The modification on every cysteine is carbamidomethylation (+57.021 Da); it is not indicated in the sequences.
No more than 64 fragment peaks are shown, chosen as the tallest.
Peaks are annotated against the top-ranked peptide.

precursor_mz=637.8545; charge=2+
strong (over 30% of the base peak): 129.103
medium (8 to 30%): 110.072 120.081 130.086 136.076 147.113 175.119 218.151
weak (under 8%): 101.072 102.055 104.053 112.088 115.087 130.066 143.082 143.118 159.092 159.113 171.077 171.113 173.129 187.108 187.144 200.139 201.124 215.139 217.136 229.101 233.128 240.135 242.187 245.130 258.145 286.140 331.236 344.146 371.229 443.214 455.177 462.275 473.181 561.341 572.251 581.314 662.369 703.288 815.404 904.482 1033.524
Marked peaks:
| m/z | ion |
|---|---|
| 147.113 | y1 +K |
| 218.151 | y2 +A |
| 331.236 | y3 +L |
| 462.275 | y4 +M |
| 561.341 | y5 +V |
| 904.482 | y8 +DLD |
| 1033.524 | y9 +E |
| 581.314 | y10++ +K |
| 242.187 | b2 +LK |
| 371.229 | b3 +E |
| 129.103 | y1-H2O |
| 130.086 | y1-NH3 |
| 200.139 | y2-H2O |
| 201.124 | y2-NH3 |
| 344.146 | internal DLD |
| 443.214 | internal DLDV |
| 102.055 | E immonium |
| 104.053 | M immonium |
Possible peptides:
1. LKEDLDVMLAK | 0.99
Modifications: none; Chemical formula: C56H99N13O18S; Calculated monoisotopic mass: 1273.6952 Da; Intensity explained: 62%; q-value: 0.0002; Residues whose order the peaks leave open: D4-D6

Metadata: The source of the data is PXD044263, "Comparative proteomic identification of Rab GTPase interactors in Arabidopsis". Sampled organism(s): Arabidopsis thaliana. Sample conditions: strain: Col-0; material: roots; treatment: naphthyl acetic acid; dose: 5 µM; time: 3 days after treatment (17 days growth); medium: 0.3x Murashige and Skoog, 1% sucrose, liquid; extract: anti-GFP co-immunoprecipitation of crosslinked microsomes. For digestion, trypsin was used. Measurements were performed with Q Exactive as the instrument.